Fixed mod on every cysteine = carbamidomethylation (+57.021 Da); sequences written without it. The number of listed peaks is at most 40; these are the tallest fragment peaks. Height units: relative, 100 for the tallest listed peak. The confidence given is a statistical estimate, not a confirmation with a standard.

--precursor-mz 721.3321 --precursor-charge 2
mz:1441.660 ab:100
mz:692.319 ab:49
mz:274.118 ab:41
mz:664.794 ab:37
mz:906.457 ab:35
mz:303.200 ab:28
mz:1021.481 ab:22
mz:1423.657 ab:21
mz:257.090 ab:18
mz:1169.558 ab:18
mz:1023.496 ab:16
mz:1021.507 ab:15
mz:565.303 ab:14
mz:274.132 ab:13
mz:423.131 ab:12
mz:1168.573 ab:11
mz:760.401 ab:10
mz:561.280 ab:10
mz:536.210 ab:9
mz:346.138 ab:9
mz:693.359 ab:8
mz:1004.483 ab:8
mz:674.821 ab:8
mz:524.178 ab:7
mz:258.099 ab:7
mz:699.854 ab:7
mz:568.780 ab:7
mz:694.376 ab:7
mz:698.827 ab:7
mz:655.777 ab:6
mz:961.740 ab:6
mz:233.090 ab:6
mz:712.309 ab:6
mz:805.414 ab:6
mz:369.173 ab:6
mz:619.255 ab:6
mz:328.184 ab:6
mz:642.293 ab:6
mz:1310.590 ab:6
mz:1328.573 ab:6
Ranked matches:
  LCFDTLMEEGVK (99%)
Modifications: only the fixed ones
Formula: C62H100N14O21S2
Calculated monoisotopic mass: 1440.6629 Da
Precursor mass error: -9.2 ppm
Share of listed intensity explained: 63%
Bonds covered: 8 of 11
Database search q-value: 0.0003
Precursor neutral mass: 1440.650 Da
Fragment annotation: 274.12 b_2+; 303.20 y_3+; 423.13 internal CFD; 524.18 internal CFDT; 536.21 b_4+; 561.28 y_5+; 619.26 b_5-H2O+; 655.78 y_11-H2O++; 664.79 y_11++; 692.32 y_6+; 805.41 y_7+; 906.46 y_8+; 1021.48 y_9+; 1168.57 y_10+; 1310.59 y_11-H2O+; 1328.57 y_11+; 1441.66 precursor+

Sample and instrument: The protease used was trypsin.